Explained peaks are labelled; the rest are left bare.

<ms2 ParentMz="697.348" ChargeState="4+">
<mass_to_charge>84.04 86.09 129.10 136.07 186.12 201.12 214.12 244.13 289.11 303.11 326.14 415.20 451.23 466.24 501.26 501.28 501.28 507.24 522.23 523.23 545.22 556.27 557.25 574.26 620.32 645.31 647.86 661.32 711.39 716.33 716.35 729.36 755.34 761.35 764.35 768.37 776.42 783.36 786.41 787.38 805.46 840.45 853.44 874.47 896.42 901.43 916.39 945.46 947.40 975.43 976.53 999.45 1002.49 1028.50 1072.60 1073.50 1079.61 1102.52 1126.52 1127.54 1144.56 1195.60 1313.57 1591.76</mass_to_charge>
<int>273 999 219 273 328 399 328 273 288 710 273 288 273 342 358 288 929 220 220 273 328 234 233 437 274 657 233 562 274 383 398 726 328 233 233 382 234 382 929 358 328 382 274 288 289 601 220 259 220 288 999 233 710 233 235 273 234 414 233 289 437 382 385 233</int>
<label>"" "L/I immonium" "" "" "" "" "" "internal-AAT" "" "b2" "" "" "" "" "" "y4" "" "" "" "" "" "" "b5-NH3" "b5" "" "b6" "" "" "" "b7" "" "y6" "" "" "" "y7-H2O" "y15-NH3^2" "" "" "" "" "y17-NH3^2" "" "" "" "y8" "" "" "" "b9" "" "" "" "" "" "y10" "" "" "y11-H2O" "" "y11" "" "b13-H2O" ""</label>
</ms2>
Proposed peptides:
1) [Carbamidomethyl]-NMITGAAQMDGAILVVAATDGPMPQTR: about even

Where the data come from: The sample is from Escherichia coli. Experimental condition: extract: phosphopeptide enrichment. Proteolysis: trypsin. The experiment used TripleTOF 5600 as its mass spectrometer.